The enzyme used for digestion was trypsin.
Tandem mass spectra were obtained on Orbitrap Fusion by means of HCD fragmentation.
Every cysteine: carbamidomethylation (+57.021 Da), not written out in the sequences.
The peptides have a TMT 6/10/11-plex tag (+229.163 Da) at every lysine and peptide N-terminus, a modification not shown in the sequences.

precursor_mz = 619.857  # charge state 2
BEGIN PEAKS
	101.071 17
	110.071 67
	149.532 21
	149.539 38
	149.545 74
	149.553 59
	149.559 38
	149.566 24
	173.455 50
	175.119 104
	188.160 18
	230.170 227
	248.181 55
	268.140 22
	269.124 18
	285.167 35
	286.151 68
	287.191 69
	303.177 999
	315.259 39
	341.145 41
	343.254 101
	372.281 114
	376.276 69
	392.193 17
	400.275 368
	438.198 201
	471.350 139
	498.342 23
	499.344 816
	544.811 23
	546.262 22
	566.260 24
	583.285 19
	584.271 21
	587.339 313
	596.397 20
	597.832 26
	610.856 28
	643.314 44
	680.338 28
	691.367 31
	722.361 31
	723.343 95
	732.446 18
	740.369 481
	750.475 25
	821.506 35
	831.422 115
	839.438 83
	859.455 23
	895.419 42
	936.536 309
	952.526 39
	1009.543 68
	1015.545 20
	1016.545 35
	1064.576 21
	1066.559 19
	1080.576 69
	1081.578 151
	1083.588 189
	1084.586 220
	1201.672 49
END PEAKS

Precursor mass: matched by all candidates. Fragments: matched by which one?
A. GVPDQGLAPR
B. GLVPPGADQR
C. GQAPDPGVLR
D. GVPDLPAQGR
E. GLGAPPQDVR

GLVPPGADQR (B). Matches (b and y ions) = 4 for A, 14 for B, 4 for C, 4 for D and 6 for E.

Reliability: 99%
Matched peaks: {"immonium Q": 101.07, "y1": 175.12, "intact tag": 230.17, "y2-H2O": 285.17, "y2-NH3": 286.15, "b1": 287.19, "y2": 303.18, "int(PGAD)": 341.15, "a2": 372.28, "b2": 400.28, "int(PPGAD)": 438.20, "a3": 471.35, "b3": 499.34, "y5": 546.26, "int(PPGADQ)": 566.26, "b4": 596.40, "precursor-H2O²⁺": 610.86, "y6": 643.31, "y7-H2O": 722.36, "y7-NH3": 723.34, "y7": 740.37, "b6": 750.48, "b7": 821.51, "y8": 839.44, "b8": 936.54, "y9": 952.53}